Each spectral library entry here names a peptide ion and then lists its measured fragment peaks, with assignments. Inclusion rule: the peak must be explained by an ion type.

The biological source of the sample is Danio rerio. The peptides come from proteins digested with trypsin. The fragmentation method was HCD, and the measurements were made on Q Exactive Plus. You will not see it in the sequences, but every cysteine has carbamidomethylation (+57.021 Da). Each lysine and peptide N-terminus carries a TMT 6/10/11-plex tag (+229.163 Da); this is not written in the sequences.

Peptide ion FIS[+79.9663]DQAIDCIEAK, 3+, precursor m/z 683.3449
101.071/6 Imm-Q;
120.080/10 Imm-F;
133.042/13 Imm-C(cam);
230.169/19 tag ion;
276.063/15 int(DC);
376.273/51 y_1;
377.237/6 b_1;
389.147/7 int(IDC);
447.310/65 y_2;
490.320/7 b_2;
558.341/12 y_3-H2O;
576.352/100 y_3;
674.367/17 b_4-H3PO4;
689.435/21 y_4;
802.425/19 b_5-H3PO4;
849.465/11 y_5;
873.462/35 b_6-H3PO4;
900.401/13 b_5;
964.491/21 y_6;
971.438/32 b_6;
986.545/9 b_7-H3PO4;
1084.522/6 b_7;
1101.572/11 b_8-H3PO4;
1199.549/6 b_8
Assignment confidence: confident

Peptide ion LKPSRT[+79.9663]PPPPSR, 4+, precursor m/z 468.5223
175.119/19 y_1;
195.113/8 int(PP);
228.632/11 y_4²⁺;
230.170/16 tag ion;
277.158/36 y_5²⁺;
325.684/28 y_6²⁺;
347.571/24 b_5³⁺;
350.759/15 b_2²⁺;
359.203/9 y_3;
407.908/48 b_6³⁺;
442.802/8 b_4²⁺;
444.027/100 precursor-H3PO4⁴⁺;
444.278/85 precursor-H3PO4⁴⁺ iso1;
456.256/43 y_4;
553.309/29 y_5;
562.370/80 b_6-H3PO4²⁺;
650.361/88 y_6
Assignment confidence: probable
Next best: LKPS[+79.9663]RTPPPPSR | unlikely

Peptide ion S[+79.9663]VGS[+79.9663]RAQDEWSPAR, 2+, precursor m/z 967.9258
175.117/24 y_1;
230.168/23 tag ion;
326.182/7 y_3-NH3;
343.208/15 y_3;
398.257/6 b_2-H3PO4;
430.240/7 y_4;
616.318/17 y_5;
727.350/17 y_6-H2O;
745.360/46 y_6;
918.930/100 precursor-H3PO4²⁺;
1059.484/7 y_9;
1092.500/6 b_8-H3PO4
Assignment confidence: confident

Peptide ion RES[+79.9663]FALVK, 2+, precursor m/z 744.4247
230.169/13 tag ion;
376.274/10 y_1;
386.269/4 b_1;
475.341/3 y_2;
515.311/2 b_2;
584.332/4 b_3-H3PO4;
588.426/2 y_3;
659.463/2 y_4;
695.430/100 precursor-H3PO4²⁺;
731.399/1 b_4-H3PO4;
735.414/2 precursor-H2O²⁺;
735.911/3 precursor-NH3²⁺;
806.529/4 y_5;
875.550/2 y_6-H3PO4
Assignment confidence: confident

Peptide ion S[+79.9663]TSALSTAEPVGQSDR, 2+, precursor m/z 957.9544
175.118/16 y_1;
230.169/12 tag ion;
397.167/5 b_1;
400.237/3 b_2-H3PO4;
562.256/4 y_5;
638.272/2 b_4-H2O;
671.388/3 b_5-H3PO4;
741.353/3 y_7-NH3;
758.373/15 y_7;
769.365/4 b_5;
908.961/59 precursor-H3PO4²⁺;
909.462/100 precursor-H3PO4²⁺ iso1;
940.438/3 y_9-H2O;
948.944/5 precursor-H2O²⁺;
949.445/8 precursor-NH3²⁺;
1059.549/4 b_9-H3PO4;
1146.534/6 y_11;
1157.520/4 b_9;
1259.616/3 y_12;
1330.650/3 y_13;
1518.735/3 y_15;
1519.732/4 y_15 iso1
Assignment confidence: confident